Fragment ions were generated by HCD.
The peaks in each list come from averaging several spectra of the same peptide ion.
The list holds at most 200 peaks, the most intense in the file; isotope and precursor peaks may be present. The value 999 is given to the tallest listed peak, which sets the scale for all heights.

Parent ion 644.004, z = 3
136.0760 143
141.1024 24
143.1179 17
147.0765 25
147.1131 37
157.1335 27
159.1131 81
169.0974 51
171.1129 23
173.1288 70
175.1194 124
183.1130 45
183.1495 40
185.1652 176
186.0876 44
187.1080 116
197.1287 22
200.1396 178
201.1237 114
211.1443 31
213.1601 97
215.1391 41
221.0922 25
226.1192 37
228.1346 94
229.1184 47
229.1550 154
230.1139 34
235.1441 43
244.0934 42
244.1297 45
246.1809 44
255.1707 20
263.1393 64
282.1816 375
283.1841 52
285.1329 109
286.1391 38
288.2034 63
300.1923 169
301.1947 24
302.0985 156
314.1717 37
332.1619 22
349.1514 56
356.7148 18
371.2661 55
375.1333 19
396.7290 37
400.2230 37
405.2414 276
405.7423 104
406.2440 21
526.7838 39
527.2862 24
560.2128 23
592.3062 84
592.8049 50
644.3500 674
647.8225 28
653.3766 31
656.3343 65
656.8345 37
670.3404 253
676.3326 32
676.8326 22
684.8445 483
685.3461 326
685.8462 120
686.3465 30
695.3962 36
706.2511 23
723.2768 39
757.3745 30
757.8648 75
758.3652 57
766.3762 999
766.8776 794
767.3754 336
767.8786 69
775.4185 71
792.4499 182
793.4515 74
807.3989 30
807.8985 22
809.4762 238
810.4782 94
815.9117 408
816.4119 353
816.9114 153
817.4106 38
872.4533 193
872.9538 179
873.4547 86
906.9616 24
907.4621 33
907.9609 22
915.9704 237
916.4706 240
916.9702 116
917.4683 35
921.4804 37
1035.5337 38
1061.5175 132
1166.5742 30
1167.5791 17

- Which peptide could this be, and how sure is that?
  * VSLVYGQMNEPPGNRLR [0.99]

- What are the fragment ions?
  766.3762 y13++, 766.8776 y13++ iso1, 684.8445 y12++, 815.9117 y14++, 282.1816 b3-H2O, 816.4119 y14++ iso1, 767.3754 y13++ iso2, 685.3461 y12++ iso1, 405.2414 y7++, 916.4706 y16++ iso1, 809.4762 y7, 915.9704 y16++, 872.4533 y15++, 792.4499 y7-NH3, 872.9538 y15++ iso1, 185.1652 int(LV-CO), 300.1923 b3, 816.9114 y14++ iso2, 136.0760 Imm-Y, 175.1194 y1, 685.8462 y12++ iso2, 187.1080 b2, 916.9702 y16++ iso2, 201.1237 int(SL), 405.7423 y7++ iso1, 213.1601 int(LV), 810.4782 y7 iso1, 873.4547 y15++ iso2, 592.3062 y10++, 159.1131 a2, 757.8648 y13-NH3++, 793.4515 y7-NH3 iso1, 173.1288 int(SL-CO), 767.8786 y13++ iso3, 656.3343 y11++, 263.1393 int(VY), 288.2034 y2, 758.3652 y13-NH3++ iso1, 349.1514 int(YGQ), 283.1841 b3-H2O iso1, 169.0974 b2-H2O, 592.8049 y10++ iso1, 183.1130 int(SL-H2O), 186.0876 int(GQ), 235.1441 int(VY-CO), 244.0934 int(NE), 526.7838 y9++, 1035.5337 y9-NH3, 817.4106 y14++ iso3, 396.7290 y7-NH3++, 656.8345 y11++ iso1, 695.3962 y6-NH3, 917.4683 y16++ iso3, 907.4621 y16-NH3++, 676.3326 y12-NH3++, 807.3989 y14-NH3++, 1166.5742 y10-NH3, 757.3745 y13-H2O++, 686.3465 y12++ iso3, 647.8225 y11-NH3++, 221.0922 int(YG), 301.1947 b3 iso1, 527.2862 y9++ iso1, 906.9616 y16-H2O++, 807.8985 y14-NH3++ iso1, 676.8326 y12-NH3++ iso1, 907.9609 y16-NH3++ iso1, 406.2440 y7++ iso2, 375.1333 int(MNE), 356.7148 y6++, 1167.5791 y10-NH3 iso1